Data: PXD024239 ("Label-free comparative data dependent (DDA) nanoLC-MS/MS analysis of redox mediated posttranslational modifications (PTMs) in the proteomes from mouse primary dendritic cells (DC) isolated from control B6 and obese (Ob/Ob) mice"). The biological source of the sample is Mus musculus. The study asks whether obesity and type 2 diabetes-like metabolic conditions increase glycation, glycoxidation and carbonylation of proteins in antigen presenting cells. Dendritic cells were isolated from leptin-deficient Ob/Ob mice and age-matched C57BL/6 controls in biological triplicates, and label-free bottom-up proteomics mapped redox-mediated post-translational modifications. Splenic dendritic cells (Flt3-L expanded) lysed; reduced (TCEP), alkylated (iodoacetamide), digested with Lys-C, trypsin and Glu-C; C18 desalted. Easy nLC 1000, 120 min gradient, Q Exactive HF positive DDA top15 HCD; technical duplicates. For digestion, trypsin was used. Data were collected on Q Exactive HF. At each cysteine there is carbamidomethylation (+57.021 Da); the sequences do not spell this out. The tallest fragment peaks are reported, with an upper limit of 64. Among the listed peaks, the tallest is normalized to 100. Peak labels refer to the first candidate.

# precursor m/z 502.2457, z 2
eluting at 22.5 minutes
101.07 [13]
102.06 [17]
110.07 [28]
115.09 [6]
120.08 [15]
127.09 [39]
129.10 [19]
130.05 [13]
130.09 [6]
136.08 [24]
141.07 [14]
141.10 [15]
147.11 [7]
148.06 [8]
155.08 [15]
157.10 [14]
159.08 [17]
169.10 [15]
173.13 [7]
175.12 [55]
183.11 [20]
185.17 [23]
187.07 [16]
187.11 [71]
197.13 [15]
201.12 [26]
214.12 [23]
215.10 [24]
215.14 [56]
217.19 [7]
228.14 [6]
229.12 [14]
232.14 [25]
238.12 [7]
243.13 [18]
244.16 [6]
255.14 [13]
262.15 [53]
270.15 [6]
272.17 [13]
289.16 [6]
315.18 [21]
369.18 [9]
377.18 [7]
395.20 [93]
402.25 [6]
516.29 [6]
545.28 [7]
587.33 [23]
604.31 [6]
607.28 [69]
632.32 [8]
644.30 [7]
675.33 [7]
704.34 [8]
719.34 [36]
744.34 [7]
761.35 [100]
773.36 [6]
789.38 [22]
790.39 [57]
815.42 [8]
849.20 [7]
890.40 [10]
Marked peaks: y1 +R 175.12, y3 +GY 395.20, y5 +PD 607.28, y6 +P 704.34, y7 +G 761.35, y8 +E 890.40, b2 +LE 243.13, y7-NH3 744.34, a2 215.14, Imm-E 102.06, Imm-Y 136.08
Possible sequences:
#1 LEGPPDGYR: 0.99
PTMs: none; Monoisotopic mass: 1002.4771 Da; Precursor mass error: -0.2 ppm; Explained intensity: 35%; Bond coverage: 6 of 8; Cleavage: one end was not made by the enzyme; Order not fixed by the main ion series: P5-D6, G7-Y8